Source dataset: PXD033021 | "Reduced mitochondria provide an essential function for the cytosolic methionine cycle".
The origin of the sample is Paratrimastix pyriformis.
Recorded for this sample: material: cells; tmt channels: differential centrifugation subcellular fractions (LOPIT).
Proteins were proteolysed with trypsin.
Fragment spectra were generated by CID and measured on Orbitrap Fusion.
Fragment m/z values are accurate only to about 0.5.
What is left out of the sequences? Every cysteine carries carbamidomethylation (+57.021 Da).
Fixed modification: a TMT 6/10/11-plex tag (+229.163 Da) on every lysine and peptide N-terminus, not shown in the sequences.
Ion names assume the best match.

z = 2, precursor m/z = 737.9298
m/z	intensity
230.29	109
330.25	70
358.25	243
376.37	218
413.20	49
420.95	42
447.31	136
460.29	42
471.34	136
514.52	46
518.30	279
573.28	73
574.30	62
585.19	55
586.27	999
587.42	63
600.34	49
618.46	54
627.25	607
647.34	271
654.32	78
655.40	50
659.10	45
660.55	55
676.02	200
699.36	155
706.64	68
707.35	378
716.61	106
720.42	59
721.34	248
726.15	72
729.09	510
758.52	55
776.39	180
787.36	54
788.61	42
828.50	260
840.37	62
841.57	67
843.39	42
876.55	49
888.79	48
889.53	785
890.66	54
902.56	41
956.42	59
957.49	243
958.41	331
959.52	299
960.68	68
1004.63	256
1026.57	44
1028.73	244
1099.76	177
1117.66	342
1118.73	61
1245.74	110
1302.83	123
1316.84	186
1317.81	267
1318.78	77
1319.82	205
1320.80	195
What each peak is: 330.25 a1 | 358.25 b1 | 376.37 y1 | 447.31 y2 | 471.34 b2 | 518.30 y3 | 586.27 b3 | 587.42 b3 iso1 | 647.34 y4 | 699.36 b4 | 729.09 precursor-H2O(2+) | 758.52 y5-H2O | 776.39 y5 | 828.50 b5 | 889.53 y6 | 890.66 y6 iso1 | 957.49 b6 | 1004.63 y7 | 1028.73 b7 | 1099.76 b8 or y8-H2O | 1117.66 y8 | 1118.73 y8 iso1
Sequences that fit:
#1 QLDLEEAAK, confident
Theoretical neutral mass: 1473.8445 Da
Bonds covered: 8 of 8
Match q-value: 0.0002
Observed mass: 1473.845 Da